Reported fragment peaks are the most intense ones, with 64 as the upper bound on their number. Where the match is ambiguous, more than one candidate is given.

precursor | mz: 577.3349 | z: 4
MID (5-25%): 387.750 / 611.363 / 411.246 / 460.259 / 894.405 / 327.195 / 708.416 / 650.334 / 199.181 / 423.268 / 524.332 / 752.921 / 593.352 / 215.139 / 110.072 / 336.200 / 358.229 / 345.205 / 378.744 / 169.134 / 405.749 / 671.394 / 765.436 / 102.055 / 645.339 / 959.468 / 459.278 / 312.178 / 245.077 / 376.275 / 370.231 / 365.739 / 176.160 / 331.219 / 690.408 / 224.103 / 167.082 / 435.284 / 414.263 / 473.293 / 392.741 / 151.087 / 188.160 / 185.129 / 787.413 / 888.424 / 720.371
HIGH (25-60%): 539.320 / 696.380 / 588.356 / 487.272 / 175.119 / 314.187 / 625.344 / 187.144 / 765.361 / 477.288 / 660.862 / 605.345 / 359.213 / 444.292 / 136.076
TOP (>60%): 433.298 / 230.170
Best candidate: ETK[TMT6plex]TLLAAGDK[TMT6plex]DGDGK[TMT6plex] (0.99)
Modifications: a TMT 6/10/11-plex tag on K3, a TMT 6/10/11-plex tag on K11 and a TMT 6/10/11-plex tag on K16
Formula: C91[13C]12H175N22[15N]3O33
Error: +0.3 ppm
Explained intensity: 39%
Bonds covered: 11 of 15
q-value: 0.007
Species: Mus musculus
Peak labels:
mz,ion
433.298,y2
230.170,intact tag
539.320,y6²⁺
696.380,y10²⁺
588.356,b3
625.344,y8²⁺
660.862,y9²⁺
605.345,y4
752.921,y11²⁺
336.200,b4-H2O²⁺
345.205,b4²⁺
671.394,b4-H2O
102.055,a1
645.339,int GDK[TMT6plex]D
376.275,y1
392.741,b5-H2O²⁺
720.371,y5

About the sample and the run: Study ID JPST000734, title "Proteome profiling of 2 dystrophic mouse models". Species sampled: Mus musculus. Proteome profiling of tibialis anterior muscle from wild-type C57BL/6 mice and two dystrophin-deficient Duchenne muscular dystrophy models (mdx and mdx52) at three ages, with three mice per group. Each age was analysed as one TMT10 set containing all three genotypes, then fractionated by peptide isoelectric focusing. The sample: strain: C57BL/6 background; material: tibialis anterior muscle; health: mixed: healthy and Duchenne muscular dystrophy models; time: 16 weeks of age; multiplexed genotypes: wild type, mdx, mdx52 (3 mice each); fraction: IEF fraction 61. For digestion, trypsin was used. MS instrument: Q Exactive | fragmentation: HCD.